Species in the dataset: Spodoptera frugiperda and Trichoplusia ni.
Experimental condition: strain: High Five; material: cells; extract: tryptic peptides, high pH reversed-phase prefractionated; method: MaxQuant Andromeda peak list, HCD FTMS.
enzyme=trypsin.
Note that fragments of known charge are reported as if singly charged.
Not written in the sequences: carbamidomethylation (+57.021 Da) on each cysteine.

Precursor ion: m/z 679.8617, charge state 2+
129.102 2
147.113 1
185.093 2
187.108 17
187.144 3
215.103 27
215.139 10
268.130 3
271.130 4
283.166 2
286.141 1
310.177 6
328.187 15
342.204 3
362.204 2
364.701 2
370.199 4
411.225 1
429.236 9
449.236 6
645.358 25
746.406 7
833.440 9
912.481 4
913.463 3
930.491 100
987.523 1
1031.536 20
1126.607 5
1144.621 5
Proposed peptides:
* DVLTPSTPVSNTK | very high
PTMs: none; Chemical formula: C58H99N15O22; Monoisotopic mass: 1357.7089 Da; Explained intensity: 95%; Backbone bonds with an ion: 9 of 12; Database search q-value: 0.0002; Protein's organism: Trichoplusia ni
Ion assignments:
| m/z | ion |
|---|---|
| 129.102 | y1-18 |
| 147.113 | y1 |
| 185.093 | int(PS) |
| 187.108 | a2 |
| 187.144 | int(LT-28) |
| 215.103 | b2 |
| 215.139 | int(LT) |
| 268.130 | int(TPS-18) |
| 286.141 | int(TPS) |
| 310.177 | b3-18 |
| 328.187 | b3 |
| 362.204 | y3 |
| 364.701 | y7-18^2 |
| 411.225 | b4-18 |
| 429.236 | b4 |
| 449.236 | y4 |
| 645.358 | y6 |
| 746.406 | y7 |
| 833.440 | y8 |
| 912.481 | y9-18 |
| 913.463 | y9-17 |
| 930.491 | y9 |
| 1031.536 | y10 |
| 1126.607 | y11-18 |
| 1144.621 | y11 |